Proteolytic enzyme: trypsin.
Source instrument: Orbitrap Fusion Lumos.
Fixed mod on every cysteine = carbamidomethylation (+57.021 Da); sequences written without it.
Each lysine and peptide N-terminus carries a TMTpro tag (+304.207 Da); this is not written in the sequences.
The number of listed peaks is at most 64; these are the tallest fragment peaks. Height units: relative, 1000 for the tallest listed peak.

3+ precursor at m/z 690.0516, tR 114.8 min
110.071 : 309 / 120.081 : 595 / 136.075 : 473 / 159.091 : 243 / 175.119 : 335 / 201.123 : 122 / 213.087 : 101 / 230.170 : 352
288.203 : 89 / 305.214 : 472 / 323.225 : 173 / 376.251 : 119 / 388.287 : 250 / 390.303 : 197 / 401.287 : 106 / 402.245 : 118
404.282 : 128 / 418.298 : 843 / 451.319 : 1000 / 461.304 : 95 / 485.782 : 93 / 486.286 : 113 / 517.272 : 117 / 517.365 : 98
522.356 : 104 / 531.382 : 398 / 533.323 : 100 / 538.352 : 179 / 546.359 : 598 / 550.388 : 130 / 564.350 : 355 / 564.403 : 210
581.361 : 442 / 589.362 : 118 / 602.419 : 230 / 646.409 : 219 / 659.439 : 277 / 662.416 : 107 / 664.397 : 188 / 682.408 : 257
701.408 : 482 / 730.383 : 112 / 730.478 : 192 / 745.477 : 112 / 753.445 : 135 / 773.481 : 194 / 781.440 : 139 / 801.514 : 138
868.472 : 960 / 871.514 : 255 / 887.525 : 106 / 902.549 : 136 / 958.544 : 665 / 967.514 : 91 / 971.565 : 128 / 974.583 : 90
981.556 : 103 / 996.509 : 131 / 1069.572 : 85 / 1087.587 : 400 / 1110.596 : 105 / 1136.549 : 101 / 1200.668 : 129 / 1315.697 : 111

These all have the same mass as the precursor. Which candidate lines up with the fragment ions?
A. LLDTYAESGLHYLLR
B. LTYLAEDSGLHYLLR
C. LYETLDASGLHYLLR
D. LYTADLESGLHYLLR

LYTADLESGLHYLLR, labeled D.

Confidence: 0.99
Ions assigned: 110.07 = immonium H, 136.08 = immonium Y, 175.12 = y(1), 288.20 = y(2), 305.21 = whole tag, 390.30 = a(1), 401.29 = y(3), 418.30 = b(1), 564.35 = y(4), 581.36 = b(2), 664.40 = b(3)-H2O, 682.41 = b(3), 701.41 = y(5), 753.45 = b(4), 868.47 = b(5), 871.51 = y(7), 958.54 = y(8), 981.56 = b(6), 1069.57 = y(9)-H2O, 1087.59 = y(9), 1110.60 = b(7), 1200.67 = y(10), 1315.70 = y(11)